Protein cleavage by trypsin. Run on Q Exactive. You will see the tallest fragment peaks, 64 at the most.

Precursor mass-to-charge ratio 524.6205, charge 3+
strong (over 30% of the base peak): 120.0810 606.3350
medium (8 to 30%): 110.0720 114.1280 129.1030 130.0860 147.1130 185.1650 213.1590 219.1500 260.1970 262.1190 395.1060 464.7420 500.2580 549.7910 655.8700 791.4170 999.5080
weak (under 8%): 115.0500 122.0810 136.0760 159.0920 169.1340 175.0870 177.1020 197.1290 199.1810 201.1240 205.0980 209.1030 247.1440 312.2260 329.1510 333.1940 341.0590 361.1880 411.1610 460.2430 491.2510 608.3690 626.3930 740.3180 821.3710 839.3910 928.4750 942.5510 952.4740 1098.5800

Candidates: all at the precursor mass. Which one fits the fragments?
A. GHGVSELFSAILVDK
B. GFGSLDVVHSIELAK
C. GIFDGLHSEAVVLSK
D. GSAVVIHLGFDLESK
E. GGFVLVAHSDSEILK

Answer: E
b and y ions matched to peaks: 4 for A, 6 for B, 1 for C, 1 for D and 14 for E.

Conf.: very strong
Identified fragments:
110.0720,H immonium
115.0500,b2
120.0810,F immonium
129.1030,y1-H2O
130.0860,y1-NH3
147.1130,y1
177.1020,internal-GF-CO
185.1650,internal-VL-CO
205.0980,internal-GF
209.1030,internal-AH
213.1590,internal-VL
219.1500,internal-FV-CO
247.1440,internal-FV
260.1970,y2
262.1190,b3
312.2260,internal-VLV
333.1940,a4
361.1880,b4
411.1610,internal-AHSD
464.7420,y8^2
491.2510,y9-H2O^2
500.2580,y9^2
549.7910,y10^2
606.3350,y11^2
655.8700,y12^2
791.4170,y7
928.4750,y8
999.5080,y9
1098.5800,y10